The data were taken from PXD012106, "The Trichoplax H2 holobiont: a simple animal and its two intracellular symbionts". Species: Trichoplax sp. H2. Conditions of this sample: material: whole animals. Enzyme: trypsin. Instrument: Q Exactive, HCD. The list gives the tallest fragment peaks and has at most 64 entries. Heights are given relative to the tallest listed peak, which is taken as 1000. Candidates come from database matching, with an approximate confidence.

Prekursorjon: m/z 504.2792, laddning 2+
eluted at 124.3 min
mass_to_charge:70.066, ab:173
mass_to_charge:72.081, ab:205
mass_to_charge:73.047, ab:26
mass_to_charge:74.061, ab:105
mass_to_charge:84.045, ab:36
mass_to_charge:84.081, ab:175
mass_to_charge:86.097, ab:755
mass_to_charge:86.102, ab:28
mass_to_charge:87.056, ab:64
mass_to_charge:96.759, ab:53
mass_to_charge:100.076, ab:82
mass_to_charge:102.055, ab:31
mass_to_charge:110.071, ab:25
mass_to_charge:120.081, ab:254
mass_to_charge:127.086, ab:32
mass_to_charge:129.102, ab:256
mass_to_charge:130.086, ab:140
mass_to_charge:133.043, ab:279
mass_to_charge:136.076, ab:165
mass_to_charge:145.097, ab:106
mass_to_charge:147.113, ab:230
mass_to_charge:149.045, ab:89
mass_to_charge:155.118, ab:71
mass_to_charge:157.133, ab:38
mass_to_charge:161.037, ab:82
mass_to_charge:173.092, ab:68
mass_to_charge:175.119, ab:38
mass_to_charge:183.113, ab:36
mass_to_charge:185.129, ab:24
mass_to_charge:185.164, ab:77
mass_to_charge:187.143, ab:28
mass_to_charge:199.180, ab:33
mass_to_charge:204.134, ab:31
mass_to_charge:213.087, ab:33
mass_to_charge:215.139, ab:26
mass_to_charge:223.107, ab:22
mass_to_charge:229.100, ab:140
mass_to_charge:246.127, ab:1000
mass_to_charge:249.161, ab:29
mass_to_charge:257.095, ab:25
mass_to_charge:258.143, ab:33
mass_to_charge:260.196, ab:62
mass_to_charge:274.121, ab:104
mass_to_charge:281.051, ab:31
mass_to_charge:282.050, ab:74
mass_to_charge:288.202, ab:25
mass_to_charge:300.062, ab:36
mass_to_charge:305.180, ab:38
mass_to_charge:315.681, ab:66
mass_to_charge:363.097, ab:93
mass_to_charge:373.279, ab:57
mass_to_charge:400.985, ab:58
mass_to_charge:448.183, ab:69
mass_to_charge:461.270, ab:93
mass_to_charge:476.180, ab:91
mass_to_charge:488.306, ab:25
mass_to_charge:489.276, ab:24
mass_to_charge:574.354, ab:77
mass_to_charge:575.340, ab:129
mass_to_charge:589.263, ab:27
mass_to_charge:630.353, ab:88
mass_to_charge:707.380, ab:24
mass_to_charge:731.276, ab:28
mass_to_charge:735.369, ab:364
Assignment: ATNFLGVTGK 99%
Mods: none | Calculated mass: 1006.5447 Da | Matched intensity: 39% | Bonds covered: 6 of 9 | Protein: Gamma-aminobutyric acid type B receptor subunit 2 (TRIADDRAFT_24350, B3RTK9) | Location: 243-252
Fragment ions:
imm. V: 72.081
imm. T: 74.061
imm. K-NH3: 84.081
imm. L/I: 86.097
imm. N: 87.056
imm. F: 120.081
y1-H2O: 129.102
y1-NH3: 130.086
a2: 145.097
y1: 147.113
b2: 173.092
y2: 204.134
int(GVT): 258.143
y3: 305.180
y5: 461.270
y6: 574.354
Probably co-isolated: C[+57.0215]IC[+57.0215]SDLLK (2+, m/z 504.75): y2 260.196, b2 274.121, y3 373.279, y4 488.306, y5 575.340, y6 735.369